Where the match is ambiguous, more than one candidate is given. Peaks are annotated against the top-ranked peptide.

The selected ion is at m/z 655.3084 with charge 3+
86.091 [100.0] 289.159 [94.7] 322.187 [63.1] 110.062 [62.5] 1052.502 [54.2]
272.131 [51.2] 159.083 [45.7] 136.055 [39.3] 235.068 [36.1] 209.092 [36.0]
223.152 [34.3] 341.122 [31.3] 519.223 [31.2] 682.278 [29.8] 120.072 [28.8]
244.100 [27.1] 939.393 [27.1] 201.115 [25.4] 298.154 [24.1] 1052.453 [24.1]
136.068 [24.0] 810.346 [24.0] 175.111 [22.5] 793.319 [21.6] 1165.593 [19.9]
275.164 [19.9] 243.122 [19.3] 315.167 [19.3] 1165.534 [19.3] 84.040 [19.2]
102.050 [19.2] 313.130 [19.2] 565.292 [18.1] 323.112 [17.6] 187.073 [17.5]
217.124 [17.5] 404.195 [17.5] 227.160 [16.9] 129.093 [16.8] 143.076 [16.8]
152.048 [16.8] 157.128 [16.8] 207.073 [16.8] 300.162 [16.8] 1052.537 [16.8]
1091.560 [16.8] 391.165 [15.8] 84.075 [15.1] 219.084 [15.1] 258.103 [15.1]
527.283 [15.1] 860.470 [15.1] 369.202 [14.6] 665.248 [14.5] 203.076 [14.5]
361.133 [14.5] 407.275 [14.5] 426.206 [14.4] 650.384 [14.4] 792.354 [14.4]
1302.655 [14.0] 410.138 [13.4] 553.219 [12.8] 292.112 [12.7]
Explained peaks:
* 272.131 = y2-NH3
* 289.159 = y2
* 322.187 = internal LAH
* 404.195 = y3
* 519.223 = y4
* 665.248 = y5-NH3
* 682.278 = y5
* 793.319 = y6-NH3
* 810.346 = y6
* 939.393 = y7
* 1052.453 = y8
* 1165.534 = y9
Proposed sequence: M[+15.9949]SGWLAHILEQYDN[+0.9840]NR
Confidence: likely
Alternative assignments: MSGW[+15.9949]LAHILEQYDN[+0.9840]NR - unlikely
Same sequence; the site is what is uncertain.
From protein: Citrate synthase 2 (citZ, P39120); Organism: Bacillus subtilis; Neutral mass: 1962.903 Da

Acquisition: Sample species: Bacillus subtilis. Sample details: extract: phosphopeptide enrichment. Cleaved with trypsin. Data acquired on TripleTOF 5600.